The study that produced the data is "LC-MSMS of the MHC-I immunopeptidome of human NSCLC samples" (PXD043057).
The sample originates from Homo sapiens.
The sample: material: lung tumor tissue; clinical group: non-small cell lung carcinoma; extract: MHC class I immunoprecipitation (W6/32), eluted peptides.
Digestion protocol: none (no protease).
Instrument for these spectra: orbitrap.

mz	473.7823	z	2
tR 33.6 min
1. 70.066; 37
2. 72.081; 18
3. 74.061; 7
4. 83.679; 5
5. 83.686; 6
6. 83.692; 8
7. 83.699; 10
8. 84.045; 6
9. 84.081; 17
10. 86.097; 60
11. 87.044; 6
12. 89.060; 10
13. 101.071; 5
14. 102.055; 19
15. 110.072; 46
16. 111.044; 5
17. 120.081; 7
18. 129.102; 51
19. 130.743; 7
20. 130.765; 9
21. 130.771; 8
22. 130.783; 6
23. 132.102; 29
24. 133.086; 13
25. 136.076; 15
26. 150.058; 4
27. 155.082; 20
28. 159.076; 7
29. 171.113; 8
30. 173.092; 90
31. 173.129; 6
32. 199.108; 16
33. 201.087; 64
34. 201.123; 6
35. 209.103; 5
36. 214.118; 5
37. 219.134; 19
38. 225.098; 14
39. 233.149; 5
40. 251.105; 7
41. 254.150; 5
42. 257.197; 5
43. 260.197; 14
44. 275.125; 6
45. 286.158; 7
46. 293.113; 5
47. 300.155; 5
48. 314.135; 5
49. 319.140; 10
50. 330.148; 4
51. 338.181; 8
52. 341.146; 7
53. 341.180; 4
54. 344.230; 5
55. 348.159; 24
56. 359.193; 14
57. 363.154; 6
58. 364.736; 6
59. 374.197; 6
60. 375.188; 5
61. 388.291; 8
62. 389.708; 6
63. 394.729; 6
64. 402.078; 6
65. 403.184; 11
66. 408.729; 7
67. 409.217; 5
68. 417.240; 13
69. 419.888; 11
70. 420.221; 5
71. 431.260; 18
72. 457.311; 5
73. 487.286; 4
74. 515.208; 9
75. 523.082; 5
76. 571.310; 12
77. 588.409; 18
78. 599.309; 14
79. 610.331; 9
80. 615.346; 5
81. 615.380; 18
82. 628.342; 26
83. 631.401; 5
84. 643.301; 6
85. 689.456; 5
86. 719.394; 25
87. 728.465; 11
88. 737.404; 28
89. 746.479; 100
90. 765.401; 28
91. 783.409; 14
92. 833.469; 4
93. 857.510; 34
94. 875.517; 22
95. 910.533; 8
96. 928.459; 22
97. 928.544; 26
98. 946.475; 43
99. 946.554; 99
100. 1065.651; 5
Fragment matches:
132.102: y1
260.197: y2
388.291: y3
588.409: y5
689.456: y6
746.479: y7
875.517: y8
201.087: b2
457.311: y4-H2O
728.465: y7-H2O
364.736: y7-H2O^2
857.510: y8-H2O
341.146: b4-H2O
173.092: a2
946.554: prec
344.230: internal SKK
359.193: internal GTLS
74.061: immonium T
84.045: immonium E-H2O
84.081: immonium K-NH3
86.097: immonium L/I
102.055: immonium E
Leading candidate: AEGTLSKKL (confident, 99%)
Modifications: none
Intensity explained: 42%
Bond coverage: 7 of 8
Protein match: RNA-binding protein 34 (RBM34, P42696)
Precursor neutral mass: 945.550 Da
Residues whose order the peaks leave open: L5-S6